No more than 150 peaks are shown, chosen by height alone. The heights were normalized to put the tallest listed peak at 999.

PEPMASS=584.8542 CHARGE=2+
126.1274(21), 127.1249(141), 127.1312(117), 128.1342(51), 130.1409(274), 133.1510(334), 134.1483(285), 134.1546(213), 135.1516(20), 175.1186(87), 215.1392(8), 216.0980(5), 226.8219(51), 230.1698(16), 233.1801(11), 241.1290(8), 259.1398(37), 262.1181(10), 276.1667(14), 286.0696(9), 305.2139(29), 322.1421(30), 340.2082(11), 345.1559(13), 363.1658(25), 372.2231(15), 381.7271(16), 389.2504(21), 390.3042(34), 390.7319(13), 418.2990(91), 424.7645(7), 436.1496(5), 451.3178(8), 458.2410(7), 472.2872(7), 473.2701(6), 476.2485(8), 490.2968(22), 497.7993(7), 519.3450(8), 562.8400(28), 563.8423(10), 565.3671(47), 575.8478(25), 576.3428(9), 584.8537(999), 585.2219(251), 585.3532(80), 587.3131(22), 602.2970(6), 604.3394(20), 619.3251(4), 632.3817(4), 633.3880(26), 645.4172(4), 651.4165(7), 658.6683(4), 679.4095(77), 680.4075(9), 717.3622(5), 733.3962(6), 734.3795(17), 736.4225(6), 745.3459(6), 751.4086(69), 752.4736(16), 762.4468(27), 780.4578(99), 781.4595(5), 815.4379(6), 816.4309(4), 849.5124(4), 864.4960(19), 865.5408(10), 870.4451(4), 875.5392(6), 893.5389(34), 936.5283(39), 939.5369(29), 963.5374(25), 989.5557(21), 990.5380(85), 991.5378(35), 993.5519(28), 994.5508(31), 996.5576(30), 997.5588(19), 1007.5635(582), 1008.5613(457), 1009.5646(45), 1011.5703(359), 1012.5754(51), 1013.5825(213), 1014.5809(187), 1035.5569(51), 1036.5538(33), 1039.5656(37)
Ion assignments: 126.1274 = tag reporter, 127.1249 = tag reporter, 127.1312 = tag reporter, 128.1342 = tag reporter, 130.1409 = tag reporter, 133.1510 = tag reporter, 134.1483 = tag reporter, 134.1546 = tag reporter, 135.1516 = tag reporter, 175.1186 = y1, 259.1398 = y2-NH3, 276.1667 = y2, 305.2139 = tag ion, 345.1559 = internal FNT-H2O, 363.1658 = internal FNT, 372.2231 = y3-NH3, 389.2504 = y3, 390.3042 = a1, 418.2990 = b1, 472.2872 = y4-H2O, 473.2701 = y4-NH3, 476.2485 = internal FNTL, 490.2968 = y4, 565.3671 = b2, 575.8478 = parent-H2O²⁺, 584.8537 = parent²⁺, 585.3532 = parent²⁺ M+1, 587.3131 = y5-NH3, 604.3394 = y5, 651.4165 = a3, 679.4095 = b3, 680.4075 = b3 M+1, 733.3962 = y6-H2O, 734.3795 = y6-NH3, 751.4086 = y6, 762.4468 = b4-H2O, 780.4578 = b4, 781.4595 = b4 M+1, 865.5408 = a5, 893.5389 = b5
ID: (+304.21)-IFNTLTR, 99%
Formula: C47[13C]7H90N12[15N]2O14 | Calculated monoisotopic mass: 1167.6936 Da | Intensity explained: 53% | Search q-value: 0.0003

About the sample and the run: Proteins were proteolysed with trypsin. The peptides were measured on Orbitrap Fusion Lumos.